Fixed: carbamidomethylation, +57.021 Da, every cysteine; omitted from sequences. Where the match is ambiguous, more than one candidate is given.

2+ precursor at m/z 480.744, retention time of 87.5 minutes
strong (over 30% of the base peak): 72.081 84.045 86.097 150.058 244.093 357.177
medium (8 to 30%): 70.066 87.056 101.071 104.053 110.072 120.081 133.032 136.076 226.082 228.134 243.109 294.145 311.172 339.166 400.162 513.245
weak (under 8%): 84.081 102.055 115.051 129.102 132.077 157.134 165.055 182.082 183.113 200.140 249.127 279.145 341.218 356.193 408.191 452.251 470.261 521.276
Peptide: ENILNQVM
Estimated confidence: almost certain
Modified residues: none
Protein match: Transketolase (tkt, P66962)
Taxon: Staphylococcus aureus
Precursor neutral mass: 959.473 Da
Order not shown by the fragments: E1-N2, N5-Q6
Peak assignments: 72.081 = imm V, 86.097 = imm L/I, 150.058 = y(1), 244.093 = b(2), 84.045 = imm E-H2O, 357.177 = b(3), 339.166 = b(3)-H2O, 226.082 = b(2)-H2O, 104.053 = imm M, 101.071 = imm Q, 243.109 = internal NQ, 228.134 = internal NI, 87.056 = imm N, 470.261 = b(4), 356.193 = internal LNQ, 102.055 = a(1), 452.251 = b(4)-H2O, 249.127 = y(2), 200.140 = internal NI-CO, 341.218 = internal NIL

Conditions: Sample origin: Staphylococcus aureus. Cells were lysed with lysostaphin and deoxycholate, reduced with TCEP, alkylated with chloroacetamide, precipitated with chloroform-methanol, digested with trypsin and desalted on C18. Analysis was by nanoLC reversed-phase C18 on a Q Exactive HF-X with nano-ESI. Protease used: trypsin.